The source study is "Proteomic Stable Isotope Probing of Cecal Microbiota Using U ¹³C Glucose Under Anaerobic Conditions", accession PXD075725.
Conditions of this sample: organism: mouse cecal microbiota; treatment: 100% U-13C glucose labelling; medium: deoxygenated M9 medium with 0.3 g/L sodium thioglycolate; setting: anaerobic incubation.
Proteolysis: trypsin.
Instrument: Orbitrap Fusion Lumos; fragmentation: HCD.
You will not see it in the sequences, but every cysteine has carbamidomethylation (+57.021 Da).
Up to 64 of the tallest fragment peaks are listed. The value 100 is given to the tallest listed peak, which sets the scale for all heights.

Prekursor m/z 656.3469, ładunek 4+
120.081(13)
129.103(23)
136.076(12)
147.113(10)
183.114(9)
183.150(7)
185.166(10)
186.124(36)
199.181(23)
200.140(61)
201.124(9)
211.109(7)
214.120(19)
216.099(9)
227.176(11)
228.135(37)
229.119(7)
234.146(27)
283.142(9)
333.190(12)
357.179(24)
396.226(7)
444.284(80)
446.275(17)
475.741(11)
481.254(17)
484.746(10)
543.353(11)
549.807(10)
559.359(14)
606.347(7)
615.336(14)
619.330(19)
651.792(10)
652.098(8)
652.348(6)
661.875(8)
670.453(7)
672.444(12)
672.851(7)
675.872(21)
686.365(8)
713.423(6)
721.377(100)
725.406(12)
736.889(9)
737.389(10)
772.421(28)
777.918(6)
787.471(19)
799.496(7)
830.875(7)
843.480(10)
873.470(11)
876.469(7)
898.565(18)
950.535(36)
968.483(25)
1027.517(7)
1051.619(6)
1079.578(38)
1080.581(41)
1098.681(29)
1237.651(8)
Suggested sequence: ILKDYKDFDVLVEGNTDNVPISK (secure, 99%)
Modified residues: none | Calculated monoisotopic mass: 2621.3588 Da | Precursor error: -0.1 ppm | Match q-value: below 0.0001 | Precursor neutral mass: 2621.358 Da
Annotated peaks:
147.113	y1
234.146	y2
444.284	y4
543.353	y5
772.421	y7
873.470	y8
227.176	b2
1237.651	b10
619.330	b10++
675.872	b11++
725.406	b12++
129.103	y1-H2O
1027.517	y10-NH3
199.181	a2
652.098	parent-NH3++++
120.081	immonium F
136.076	immonium Y
652.348	parent-NH3++++ 13C
Another precursor seems to contribute: NVSIVEPLVTIK, charge 2, m/z 656.40; its peaks: b2 214.120, y6 670.453, y7 799.496, y8 898.565, y10 1098.681